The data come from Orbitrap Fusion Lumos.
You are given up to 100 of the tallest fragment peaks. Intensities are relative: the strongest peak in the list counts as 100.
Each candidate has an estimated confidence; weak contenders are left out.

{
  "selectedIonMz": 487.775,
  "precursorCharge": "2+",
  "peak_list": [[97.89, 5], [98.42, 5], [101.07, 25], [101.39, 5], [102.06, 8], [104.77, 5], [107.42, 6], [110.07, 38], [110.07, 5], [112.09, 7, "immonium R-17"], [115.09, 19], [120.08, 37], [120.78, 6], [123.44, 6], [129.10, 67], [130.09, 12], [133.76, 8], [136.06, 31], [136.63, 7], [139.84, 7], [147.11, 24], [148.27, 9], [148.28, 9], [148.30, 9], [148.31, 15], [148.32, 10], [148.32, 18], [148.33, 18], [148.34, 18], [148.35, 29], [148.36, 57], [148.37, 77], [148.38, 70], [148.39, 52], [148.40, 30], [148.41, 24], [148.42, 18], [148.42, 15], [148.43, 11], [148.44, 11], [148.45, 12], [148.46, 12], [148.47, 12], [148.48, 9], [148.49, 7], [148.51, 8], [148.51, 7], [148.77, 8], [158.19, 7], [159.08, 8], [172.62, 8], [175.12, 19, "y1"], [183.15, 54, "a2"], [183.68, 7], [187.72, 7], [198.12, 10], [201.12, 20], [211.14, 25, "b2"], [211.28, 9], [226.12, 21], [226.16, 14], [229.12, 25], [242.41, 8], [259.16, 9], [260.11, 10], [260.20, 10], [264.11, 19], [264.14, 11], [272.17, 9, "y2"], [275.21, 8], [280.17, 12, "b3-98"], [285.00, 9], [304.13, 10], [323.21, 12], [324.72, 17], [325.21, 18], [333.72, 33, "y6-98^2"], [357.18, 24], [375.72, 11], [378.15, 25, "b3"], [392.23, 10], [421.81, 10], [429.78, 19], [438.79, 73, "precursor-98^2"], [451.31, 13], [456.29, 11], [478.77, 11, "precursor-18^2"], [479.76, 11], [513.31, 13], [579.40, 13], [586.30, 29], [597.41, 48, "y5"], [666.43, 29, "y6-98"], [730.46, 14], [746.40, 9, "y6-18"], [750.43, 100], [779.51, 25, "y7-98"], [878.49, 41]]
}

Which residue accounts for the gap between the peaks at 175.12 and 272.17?
Here the gap is 97.05, a match for proline (P) with its residue mass of 97.05.

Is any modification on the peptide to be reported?
Yes, it is modified: phosphorylation on S3.

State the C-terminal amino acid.
Arginine, symbol R.

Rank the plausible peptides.
PLS[+79.9663]VLIPR, 99%

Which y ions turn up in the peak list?
y1, y2 and y5.